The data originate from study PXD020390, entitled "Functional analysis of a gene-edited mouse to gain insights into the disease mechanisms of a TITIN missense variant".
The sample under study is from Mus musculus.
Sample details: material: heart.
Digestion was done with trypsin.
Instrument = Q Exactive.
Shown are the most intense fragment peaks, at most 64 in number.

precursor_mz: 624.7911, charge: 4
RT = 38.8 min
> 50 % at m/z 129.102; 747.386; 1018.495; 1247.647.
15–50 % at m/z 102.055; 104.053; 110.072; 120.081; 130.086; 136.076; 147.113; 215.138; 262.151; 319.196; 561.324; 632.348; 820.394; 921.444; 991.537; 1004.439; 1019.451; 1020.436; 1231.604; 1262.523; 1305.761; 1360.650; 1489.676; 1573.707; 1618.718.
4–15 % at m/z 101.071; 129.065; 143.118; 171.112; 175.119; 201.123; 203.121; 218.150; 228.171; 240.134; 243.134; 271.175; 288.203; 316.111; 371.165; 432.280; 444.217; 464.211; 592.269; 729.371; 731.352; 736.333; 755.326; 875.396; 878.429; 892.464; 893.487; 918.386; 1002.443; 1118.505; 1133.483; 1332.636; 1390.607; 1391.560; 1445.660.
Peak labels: 147.113 -> y1, 218.150 -> y2, 319.196 -> y3, 432.280 -> y4, 561.324 -> y5, 747.386 -> y7, 878.429 -> y8, 755.326 -> y13++, 228.171 -> b2, 1231.604 -> b10, 1360.650 -> b11, 1489.676 -> b12, 1618.718 -> b13, 875.396 -> b14++, 129.102 -> y1-H2O, 130.086 -> y1-NH3, 201.123 -> y2-NH3, 729.371 -> y7-H2O, 1118.505 -> y10-H2O, 736.333 -> b12-H2O++, 316.111 -> internal N[Deamidated]AE, 102.055 -> imm E, 104.053 -> imm M
Leading candidate: VKEMTERLEDEEEMN[Deamidated]AELTAK
Match probability: 0.95
Modifications: deamidation on N15 | Formula: C102H170N26O42S2 | Monoisotopic mass: 2495.1407 Da | Matched intensity: 42% | Cleavages seen: 12 of 20 | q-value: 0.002 | Measured neutral mass: 2495.135 Da